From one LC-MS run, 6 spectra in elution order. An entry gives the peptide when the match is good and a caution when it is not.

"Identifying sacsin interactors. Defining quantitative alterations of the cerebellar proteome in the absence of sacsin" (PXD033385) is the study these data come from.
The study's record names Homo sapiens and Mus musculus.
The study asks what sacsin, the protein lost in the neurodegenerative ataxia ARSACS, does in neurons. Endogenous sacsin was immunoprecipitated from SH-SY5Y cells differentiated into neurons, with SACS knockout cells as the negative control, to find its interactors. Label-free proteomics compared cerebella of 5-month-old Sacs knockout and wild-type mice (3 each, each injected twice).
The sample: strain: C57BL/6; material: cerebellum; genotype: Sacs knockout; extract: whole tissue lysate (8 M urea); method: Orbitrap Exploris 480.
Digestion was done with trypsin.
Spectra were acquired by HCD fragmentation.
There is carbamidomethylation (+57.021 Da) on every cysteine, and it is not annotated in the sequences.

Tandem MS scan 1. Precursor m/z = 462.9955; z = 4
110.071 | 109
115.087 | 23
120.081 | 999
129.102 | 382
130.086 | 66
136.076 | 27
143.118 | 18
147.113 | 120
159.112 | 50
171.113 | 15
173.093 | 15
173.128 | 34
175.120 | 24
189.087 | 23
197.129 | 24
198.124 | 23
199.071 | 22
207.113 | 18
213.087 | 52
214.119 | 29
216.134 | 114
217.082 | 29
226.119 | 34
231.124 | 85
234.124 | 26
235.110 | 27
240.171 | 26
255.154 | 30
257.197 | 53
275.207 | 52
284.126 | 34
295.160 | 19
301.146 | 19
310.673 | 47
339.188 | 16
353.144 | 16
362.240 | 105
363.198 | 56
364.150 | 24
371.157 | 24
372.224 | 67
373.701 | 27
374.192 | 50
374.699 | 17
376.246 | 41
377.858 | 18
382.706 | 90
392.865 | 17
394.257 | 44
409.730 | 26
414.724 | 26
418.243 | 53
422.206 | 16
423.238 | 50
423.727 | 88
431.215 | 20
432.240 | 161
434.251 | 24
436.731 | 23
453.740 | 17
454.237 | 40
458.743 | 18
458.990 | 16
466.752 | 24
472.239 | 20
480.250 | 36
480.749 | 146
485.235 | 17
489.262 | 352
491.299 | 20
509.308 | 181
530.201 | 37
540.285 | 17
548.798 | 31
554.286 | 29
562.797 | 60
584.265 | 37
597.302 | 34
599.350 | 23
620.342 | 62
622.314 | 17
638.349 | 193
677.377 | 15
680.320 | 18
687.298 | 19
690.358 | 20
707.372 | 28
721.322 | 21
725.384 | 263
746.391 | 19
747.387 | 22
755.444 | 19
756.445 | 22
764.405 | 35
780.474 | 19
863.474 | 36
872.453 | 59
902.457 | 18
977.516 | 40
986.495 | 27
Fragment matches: -
Match: no peptide assigned

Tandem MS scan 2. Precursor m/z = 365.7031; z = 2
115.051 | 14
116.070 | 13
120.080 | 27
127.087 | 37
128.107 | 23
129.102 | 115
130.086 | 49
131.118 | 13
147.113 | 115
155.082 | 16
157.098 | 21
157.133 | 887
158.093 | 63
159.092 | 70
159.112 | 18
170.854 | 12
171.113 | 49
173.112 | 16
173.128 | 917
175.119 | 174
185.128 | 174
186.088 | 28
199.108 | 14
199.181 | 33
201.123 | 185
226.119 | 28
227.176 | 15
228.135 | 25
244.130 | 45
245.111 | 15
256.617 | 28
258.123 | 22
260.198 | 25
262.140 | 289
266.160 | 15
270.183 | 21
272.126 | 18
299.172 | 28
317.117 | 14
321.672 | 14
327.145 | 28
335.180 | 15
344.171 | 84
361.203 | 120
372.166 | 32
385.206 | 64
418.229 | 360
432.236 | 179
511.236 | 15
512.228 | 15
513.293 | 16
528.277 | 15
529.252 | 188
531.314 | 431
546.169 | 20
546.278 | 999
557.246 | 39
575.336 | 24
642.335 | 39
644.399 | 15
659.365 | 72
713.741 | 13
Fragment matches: -
Match: no reliable match

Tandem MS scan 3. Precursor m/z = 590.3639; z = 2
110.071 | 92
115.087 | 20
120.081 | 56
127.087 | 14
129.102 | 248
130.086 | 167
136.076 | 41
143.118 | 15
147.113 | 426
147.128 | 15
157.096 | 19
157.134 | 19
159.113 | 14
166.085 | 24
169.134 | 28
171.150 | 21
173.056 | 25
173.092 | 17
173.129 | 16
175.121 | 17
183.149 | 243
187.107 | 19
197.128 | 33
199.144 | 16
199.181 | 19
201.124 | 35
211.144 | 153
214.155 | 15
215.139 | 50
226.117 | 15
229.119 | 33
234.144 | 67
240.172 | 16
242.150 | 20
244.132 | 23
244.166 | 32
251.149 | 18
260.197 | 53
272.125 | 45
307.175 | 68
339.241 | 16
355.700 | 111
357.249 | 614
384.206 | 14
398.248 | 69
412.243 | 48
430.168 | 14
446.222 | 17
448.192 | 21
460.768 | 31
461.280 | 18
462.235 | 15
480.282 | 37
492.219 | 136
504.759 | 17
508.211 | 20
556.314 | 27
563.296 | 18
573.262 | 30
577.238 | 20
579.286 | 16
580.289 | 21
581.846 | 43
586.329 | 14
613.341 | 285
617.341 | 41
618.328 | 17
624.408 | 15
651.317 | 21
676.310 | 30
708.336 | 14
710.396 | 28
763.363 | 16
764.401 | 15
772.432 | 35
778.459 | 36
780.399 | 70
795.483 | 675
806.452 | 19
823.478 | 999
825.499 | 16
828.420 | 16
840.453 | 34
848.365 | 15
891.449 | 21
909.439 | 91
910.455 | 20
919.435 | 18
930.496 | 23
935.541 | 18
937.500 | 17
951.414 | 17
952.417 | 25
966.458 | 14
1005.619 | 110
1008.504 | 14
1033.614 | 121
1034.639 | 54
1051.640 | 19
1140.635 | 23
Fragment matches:
147.113: y1+ +K
260.197: y2+ +I
357.249: y3+ +P
624.408: y6+ +GPI
556.314: b6+
613.341: b7+ +G
307.175: b7++
710.396: b8+ +P
355.700: b8++
823.478: b9+ +I
412.243: b9++
460.768: b10++ +P
1033.614: b11+ +I
129.102: y1-H2O+
130.086: y1-NH3+
339.241: y3-H2O+
806.452: b9-NH3+
795.483: a9+
1005.619: a11+
581.846: parent-NH3++
183.149: int. PI-CO
197.128: int. TI-H2O
211.144: int. PI
215.139: int. TI
226.117: int. AGP
242.150: int. IGA
Match: RGTIGAGPIPIK [0.85]; or another sequence or form [0.15]

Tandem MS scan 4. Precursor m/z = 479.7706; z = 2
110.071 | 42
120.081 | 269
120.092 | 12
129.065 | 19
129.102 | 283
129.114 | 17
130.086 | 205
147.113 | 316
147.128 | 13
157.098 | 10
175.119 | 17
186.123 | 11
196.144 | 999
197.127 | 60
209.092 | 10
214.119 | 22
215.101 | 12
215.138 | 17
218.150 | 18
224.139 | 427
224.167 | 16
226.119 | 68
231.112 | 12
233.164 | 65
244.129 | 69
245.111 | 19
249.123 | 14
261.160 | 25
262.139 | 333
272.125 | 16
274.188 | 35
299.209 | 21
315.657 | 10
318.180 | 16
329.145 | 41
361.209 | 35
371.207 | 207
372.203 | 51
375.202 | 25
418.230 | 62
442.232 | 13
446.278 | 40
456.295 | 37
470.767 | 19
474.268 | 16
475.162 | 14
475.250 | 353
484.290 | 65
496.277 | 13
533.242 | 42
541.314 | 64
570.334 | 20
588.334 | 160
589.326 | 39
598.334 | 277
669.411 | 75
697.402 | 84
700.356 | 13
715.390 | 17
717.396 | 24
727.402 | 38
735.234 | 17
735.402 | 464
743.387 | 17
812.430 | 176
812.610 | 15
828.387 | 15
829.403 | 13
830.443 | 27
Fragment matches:
147.113: y1+ +K
262.139: y2+ +D
361.209: y3+ +V
830.443: y8+
598.334: b6+
697.402: b7+ +V
812.430: b8+ +D
129.102: y1-H2O+
130.086: y1-NH3+
244.129: y2-H2O+
245.111: y2-NH3+
669.411: a7+
470.767: parent-H2O++
Match: KANVNAVDK [0.35]; or another sequence or form [0.65]

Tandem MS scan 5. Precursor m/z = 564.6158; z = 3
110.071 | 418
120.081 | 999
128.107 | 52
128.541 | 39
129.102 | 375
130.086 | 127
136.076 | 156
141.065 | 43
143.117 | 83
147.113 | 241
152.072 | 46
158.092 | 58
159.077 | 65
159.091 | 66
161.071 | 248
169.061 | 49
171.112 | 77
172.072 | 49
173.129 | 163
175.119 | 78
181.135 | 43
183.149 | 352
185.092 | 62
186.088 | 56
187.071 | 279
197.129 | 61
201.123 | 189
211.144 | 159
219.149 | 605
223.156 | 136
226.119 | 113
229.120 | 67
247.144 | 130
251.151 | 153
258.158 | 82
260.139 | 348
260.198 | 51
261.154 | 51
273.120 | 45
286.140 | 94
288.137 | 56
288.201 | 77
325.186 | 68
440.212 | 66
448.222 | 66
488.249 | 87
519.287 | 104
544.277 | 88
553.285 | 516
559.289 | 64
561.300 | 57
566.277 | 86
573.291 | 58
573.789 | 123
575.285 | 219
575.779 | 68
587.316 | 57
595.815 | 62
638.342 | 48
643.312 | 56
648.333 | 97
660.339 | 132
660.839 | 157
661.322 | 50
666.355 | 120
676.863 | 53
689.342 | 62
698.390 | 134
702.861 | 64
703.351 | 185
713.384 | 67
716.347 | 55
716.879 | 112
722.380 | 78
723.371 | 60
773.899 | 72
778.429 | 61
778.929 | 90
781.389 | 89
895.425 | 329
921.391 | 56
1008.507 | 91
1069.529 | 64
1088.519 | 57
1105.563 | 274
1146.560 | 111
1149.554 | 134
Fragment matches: -
Match: unknown

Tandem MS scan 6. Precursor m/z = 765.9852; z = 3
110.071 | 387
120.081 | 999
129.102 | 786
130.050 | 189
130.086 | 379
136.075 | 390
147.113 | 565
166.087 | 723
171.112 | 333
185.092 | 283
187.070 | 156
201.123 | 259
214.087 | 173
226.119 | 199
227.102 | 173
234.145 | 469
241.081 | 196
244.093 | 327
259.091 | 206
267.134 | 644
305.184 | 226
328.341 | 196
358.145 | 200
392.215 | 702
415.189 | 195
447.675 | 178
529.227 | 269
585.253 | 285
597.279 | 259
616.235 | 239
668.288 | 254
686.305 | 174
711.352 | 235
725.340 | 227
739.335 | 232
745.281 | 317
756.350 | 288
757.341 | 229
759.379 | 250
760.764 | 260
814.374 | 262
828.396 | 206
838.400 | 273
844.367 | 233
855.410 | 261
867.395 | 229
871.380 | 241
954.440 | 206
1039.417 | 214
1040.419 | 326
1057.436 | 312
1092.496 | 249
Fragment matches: -
Match: unidentified